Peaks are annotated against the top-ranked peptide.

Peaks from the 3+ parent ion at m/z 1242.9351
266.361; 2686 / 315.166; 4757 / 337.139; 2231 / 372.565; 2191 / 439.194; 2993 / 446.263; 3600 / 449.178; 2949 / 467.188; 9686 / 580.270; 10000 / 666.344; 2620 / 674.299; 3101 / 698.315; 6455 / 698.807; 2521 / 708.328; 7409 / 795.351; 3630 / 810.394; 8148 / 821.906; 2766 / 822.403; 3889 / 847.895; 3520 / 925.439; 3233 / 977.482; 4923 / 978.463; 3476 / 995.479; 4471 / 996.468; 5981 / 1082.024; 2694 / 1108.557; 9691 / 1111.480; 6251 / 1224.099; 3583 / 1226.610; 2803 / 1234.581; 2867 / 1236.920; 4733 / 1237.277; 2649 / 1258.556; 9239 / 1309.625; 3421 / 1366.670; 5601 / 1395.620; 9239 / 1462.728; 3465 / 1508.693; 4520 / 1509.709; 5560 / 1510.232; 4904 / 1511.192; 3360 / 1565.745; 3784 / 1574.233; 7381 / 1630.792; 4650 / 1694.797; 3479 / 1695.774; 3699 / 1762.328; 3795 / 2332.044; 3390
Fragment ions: none made
Putative peptide: unknown
Observed mass: 3725.783 Da

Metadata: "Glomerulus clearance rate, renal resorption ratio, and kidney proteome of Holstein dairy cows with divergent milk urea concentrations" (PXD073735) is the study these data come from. Species of origin: Bos taurus. Conditions of this sample: strain: German Holstein; material: kidney cortex and medulla; medium: total mixed ration, 15% crude protein. Digestion enzyme: trypsin. Spectra from Q Exactive HF.